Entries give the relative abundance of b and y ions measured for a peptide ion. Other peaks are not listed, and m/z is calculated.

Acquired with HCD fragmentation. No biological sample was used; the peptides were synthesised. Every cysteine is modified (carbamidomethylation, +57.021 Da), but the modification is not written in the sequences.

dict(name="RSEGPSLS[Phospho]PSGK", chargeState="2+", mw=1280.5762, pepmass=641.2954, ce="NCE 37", mz=[147.113,204.134,244.140,291.166,373.183,388.219,430.204,527.257,555.217,614.289,727.373], intensity=[0.54,0.86,0.11,0.32,0.37,1.00,0.33,0.08,0.08,0.81,0.52], label=["y1","y2","b2","y3","b3","y4","b4","b5","y5","b6","b7"])

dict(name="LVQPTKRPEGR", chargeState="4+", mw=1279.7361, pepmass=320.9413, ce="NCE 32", mz=[175.119,181.095,229.622,232.140,307.672,314.182,371.720,422.243,458.236,470.770,534.799], intensity=[0.04,0.02,0.02,0.11,0.03,0.06,0.06,0.12,0.10,1.00,0.04], label=["y1","y3++","y4++","y2","y5++","y8+++","y6++","y7++","y4","y8++","y9++"])

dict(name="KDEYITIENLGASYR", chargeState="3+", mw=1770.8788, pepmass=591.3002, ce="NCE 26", mz=[175.119,333.682,338.182,375.687,425.214,496.251,496.750,536.235,553.273,553.772,610.314,649.319,666.357,750.367,780.400,863.451,909.442,992.494,1106.536], intensity=[0.03,0.03,0.03,0.04,0.12,0.15,0.01,0.05,1.00,0.03,0.08,0.17,0.14,0.20,0.20,0.20,0.11,0.12,0.21], label=["y1","y6++","y2","b6++","y3","y4","b8++","b4","y5","b9++","b10++","b5","y6","b6","y7","b7","y8","b8","b9"])

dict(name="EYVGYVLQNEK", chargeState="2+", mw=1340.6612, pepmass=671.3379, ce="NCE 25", mz=[147.113,276.155,293.113,365.708,390.198,392.182,447.240,449.203,475.751,518.257,525.285,606.817,612.266,631.341,711.335,730.409,824.419,893.473,950.494,1049.563], intensity=[0.04,0.03,0.87,0.01,0.21,0.14,0.06,0.08,0.03,0.27,0.20,0.03,0.08,0.76,0.05,0.72,0.01,0.24,1.00,0.38], label=["y1","y2","b2","y6++","y3","b3","y7++","b4","y8++","y4","y9++","y10++","b5","y5","b6","y6","b7","y7","y8","y9"])

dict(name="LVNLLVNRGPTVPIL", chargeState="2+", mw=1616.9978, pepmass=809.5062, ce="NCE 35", mz=[213.160,245.186,327.203,342.239,440.287,441.307,490.306,553.371,589.356,639.408,652.439,696.429,766.482,852.530,922.583,966.573,979.605,1065.641,1177.705,1178.726,1276.774,1291.810,1405.853,1486.910], intensity=[0.31,0.21,0.74,1.00,0.34,0.07,0.01,0.09,0.03,0.02,0.03,0.05,0.01,0.05,0.16,0.30,0.10,0.55,0.20,0.41,0.73,0.10,0.13,0.01], label=["b2","y2","b3","y3","b4","y4","b9++","b5","b11++","y6","b6","y7","b7","y8","b8","y9","b9","y10","b11","y11","b12","y12","y13","b14"])